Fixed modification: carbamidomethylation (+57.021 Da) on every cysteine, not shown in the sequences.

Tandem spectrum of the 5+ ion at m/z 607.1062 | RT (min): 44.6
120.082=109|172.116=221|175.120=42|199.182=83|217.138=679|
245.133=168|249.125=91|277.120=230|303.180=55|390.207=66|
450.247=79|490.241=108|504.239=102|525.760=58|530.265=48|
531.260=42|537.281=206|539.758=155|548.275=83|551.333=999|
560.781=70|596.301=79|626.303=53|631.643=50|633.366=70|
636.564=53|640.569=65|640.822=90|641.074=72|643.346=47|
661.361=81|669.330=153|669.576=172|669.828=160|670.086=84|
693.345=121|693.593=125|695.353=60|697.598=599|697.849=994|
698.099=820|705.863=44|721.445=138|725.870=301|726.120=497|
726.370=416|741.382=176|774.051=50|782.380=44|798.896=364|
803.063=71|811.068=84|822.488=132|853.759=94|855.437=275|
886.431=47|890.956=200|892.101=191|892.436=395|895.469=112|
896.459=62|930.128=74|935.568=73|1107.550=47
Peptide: MLLDQNNREHAIDAFRPDLSSASFQR
Probability: 99%
Modified residues: none
Formula: C129H203N41O42S
Monoisotopic mass: 3030.4730 Da
Cleavages seen: 17 of 25
Protein match: TNF receptor-associated factor 1 (TRAF1, Q13077)
Location: 348-373
Organism: Homo sapiens
Order not fixed by the main ion series: M1-L2, N6-H10, F15-R16, P17-D18, S21-A22
Explained peaks: 217.138 a2, 892.436 y23^3+ iso1, 798.896 y14^2+, 855.437 y15^2+, 537.281 y4, 890.956 y16^2+, 892.101 y23^3+, 741.382 y13^2+, 245.133 b2, 895.469 y8, 120.082 immonium F, 490.241 int. DAFR, 853.759 y22^3+, 811.068 y21^3+, 450.247 y3, 695.353 y6, 303.180 y2, 626.303 b10^2+, 1107.550 y10, 705.863 y12^2+, 782.380 y7, 175.120 y1

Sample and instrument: Species of origin: Homo sapiens. Fragmented using HCD.